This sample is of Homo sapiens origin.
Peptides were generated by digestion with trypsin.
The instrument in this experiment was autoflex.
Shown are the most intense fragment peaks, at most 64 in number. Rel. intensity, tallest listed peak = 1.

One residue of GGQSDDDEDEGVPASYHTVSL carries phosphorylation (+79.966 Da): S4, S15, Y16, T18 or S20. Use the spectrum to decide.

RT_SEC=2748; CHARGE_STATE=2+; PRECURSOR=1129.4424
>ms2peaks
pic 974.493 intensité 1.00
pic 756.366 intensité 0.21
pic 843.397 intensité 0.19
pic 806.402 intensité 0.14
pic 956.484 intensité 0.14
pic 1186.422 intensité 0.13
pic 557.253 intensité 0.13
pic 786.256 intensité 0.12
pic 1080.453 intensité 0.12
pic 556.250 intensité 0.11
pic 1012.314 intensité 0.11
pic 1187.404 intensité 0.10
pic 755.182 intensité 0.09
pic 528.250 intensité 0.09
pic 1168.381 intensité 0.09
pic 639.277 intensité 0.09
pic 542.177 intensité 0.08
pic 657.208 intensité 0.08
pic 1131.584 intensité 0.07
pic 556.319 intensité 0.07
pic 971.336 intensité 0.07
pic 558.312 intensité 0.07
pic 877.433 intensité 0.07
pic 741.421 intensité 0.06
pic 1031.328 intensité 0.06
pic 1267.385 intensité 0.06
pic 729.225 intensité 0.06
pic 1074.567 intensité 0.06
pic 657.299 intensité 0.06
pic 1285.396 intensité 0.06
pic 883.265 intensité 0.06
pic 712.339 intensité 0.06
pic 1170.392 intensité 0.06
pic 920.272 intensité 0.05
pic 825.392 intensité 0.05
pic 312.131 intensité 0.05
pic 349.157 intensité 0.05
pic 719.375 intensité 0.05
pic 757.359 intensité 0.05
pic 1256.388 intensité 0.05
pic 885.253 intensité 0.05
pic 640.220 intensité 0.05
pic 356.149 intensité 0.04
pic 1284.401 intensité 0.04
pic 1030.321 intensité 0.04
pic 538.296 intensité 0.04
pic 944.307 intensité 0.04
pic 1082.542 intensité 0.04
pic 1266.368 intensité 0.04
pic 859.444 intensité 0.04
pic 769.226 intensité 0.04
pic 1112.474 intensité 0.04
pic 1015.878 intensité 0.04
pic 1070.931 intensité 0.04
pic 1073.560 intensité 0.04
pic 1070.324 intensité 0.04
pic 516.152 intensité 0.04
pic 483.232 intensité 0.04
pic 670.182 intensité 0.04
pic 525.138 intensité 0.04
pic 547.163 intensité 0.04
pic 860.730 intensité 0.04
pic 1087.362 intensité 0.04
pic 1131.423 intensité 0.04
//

S4, not S15, is consistent with b7 at 755.182, y7 at 806.402 and y9 at 974.493. Putting the modification on S4 matches b7 at 755.182, y7 at 806.402 and y9 at 974.493; putting it on Y16 does not. The signal assigned to b7 at 755.182, y7 at 806.402 and y9 at 974.493 is compatible with S4 and not with T18. So it is S4: GGQS(+79.97)DDDEDEGVPASYHTVSL.

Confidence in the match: very strong, 99%
What each peak is:
| m/z | ion |
|---|---|
| 312.131 | b4-H3PO4 |
| 525.138 | b5 |
| 538.296 | y5-H2O |
| 542.177 | b6-H3PO4 |
| 556.250 | int. PASYH |
| 556.319 | y5 |
| 657.208 | b7-H3PO4 |
| 657.299 | int. PASYHT |
| 719.375 | y6 |
| 755.182 | b7 |
| 786.256 | b8-H3PO4 |
| 806.402 | y7 |
| 859.444 | y8-H2O |
| 877.433 | y8 |
| 956.484 | y9-H2O |
| 974.493 | y9 |
| 1030.321 | b10-H3PO4 |
| 1073.560 | y10 |
| 1080.453 | p-H3PO4²⁺ |
| 1087.362 | b11-H3PO4 |
| 1186.422 | b12-H3PO4 |
| 1256.388 | a12 |
| 1266.368 | b12-H2O |
| 1267.385 | b12-NH3 |
| 1284.401 | b12 |
| 1285.396 | b12 isotope |